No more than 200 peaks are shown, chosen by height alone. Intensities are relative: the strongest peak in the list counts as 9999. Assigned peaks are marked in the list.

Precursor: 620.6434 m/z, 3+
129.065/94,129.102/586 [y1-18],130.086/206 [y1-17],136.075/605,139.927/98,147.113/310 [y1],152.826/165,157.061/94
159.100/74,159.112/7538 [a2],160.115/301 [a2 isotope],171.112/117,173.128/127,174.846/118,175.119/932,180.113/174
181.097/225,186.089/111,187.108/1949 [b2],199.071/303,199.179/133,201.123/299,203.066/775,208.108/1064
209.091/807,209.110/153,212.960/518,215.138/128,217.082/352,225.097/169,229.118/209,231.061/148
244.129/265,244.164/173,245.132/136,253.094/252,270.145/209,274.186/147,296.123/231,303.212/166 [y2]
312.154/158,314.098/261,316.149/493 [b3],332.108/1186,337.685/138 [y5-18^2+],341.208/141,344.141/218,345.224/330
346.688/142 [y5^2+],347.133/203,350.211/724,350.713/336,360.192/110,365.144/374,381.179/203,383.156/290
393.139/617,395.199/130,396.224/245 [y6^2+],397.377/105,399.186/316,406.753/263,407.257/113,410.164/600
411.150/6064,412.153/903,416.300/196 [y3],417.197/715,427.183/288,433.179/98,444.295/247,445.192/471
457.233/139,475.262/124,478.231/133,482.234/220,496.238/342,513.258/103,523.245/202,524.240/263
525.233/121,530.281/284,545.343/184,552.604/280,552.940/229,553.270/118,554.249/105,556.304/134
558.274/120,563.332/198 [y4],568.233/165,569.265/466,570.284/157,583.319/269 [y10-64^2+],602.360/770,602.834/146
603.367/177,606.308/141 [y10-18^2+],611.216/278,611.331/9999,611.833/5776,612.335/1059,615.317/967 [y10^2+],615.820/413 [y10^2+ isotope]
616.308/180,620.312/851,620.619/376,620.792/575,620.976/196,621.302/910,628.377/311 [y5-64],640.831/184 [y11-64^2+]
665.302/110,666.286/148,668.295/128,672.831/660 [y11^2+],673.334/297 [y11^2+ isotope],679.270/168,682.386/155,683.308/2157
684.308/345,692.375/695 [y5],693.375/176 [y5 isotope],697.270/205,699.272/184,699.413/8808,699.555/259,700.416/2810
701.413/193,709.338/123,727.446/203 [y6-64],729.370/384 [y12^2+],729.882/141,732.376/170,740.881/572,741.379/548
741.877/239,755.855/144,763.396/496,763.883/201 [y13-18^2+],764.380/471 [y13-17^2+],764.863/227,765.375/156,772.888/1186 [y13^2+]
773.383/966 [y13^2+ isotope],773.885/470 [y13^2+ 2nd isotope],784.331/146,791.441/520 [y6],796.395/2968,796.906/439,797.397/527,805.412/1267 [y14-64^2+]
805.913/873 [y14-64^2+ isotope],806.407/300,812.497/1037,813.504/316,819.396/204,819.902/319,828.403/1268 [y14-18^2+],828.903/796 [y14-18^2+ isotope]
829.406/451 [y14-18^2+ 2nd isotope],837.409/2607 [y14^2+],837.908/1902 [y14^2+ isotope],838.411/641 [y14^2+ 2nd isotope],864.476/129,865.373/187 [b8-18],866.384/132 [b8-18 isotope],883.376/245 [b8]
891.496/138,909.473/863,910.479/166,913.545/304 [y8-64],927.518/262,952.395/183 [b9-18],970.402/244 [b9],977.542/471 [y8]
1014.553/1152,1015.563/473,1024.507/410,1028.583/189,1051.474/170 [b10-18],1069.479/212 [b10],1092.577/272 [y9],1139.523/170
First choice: SVESLDHDSVVEM(ox)IRK 0.99
Modifications: oxidation on M13 | Molecular formula: C77H130N22O29S | Calculated monoisotopic mass: 1858.9095 Da | Intensity explained: 30% | Backbone bonds with an ion: 14 of 15 | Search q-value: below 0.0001 | Protein match: Na(+)/H(+) exchange regulatory cofactor NHE-RF3 (PDZK1, Q3T0X8)
Further peaks fit a co-eluting peptide: TDDIINSSGYR (2+), giving y1 175.12, b2 217.08, b3 332.11, b4 445.19, y4 482.23, b5 558.27, y5 569.27, y6 683.31, y7 796.40, y8 909.47, y9 1024.51, y10 1139.52

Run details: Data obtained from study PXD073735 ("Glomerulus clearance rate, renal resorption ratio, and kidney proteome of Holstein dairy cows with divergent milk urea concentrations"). Source species: Bos taurus. Sample conditions: strain: German Holstein; material: kidney cortex and medulla; medium: total mixed ration, 15% crude protein. Digested with trypsin. These spectra were measured on Q Exactive HF.